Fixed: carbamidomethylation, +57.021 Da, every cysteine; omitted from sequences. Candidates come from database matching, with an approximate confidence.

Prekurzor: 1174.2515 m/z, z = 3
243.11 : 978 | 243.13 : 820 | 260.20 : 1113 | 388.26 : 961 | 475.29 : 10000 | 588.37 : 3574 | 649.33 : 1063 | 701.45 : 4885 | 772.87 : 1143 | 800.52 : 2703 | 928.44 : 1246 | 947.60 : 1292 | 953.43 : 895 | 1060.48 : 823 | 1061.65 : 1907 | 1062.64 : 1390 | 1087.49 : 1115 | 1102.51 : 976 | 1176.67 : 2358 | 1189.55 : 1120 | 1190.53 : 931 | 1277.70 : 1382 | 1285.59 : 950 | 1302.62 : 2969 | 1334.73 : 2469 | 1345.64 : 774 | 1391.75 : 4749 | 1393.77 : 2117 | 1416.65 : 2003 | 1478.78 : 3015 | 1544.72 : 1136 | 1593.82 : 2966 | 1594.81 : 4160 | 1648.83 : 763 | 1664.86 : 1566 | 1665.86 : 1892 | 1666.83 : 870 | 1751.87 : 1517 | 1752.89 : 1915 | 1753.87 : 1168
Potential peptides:
1) PKLESKPSNGDSSSINQSADSGGTDNFVLISQLK, good, 90%
Modified residues: none; Elemental formula: C148H242N42O57; Theoretical neutral mass: 3519.7329 Da; Intensity explained: 68%; Bond coverage: 16 of 33; Measured neutral mass: 3519.733 Da
Matched peaks:
y2	260.20
y3	388.26
y4	475.29
y5	588.37
y6	701.45
y7	800.52
y8	947.60
y9	1061.65
y10	1176.67
y11	1277.70
y12	1334.73
y13	1391.75
y14	1478.78
y15	1593.82
y16	1664.86
y17	1751.87
internal-NQ	243.11
internal-LE	243.13
y15 M+1	1594.81
y16 M+1	1665.86

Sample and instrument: The sample is from Homo sapiens. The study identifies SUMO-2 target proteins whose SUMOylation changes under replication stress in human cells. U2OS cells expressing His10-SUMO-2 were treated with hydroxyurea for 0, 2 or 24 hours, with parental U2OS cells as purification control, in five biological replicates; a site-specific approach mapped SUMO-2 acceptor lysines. Cleavage enzyme: trypsin. The peptide ions were fragmented by HCD.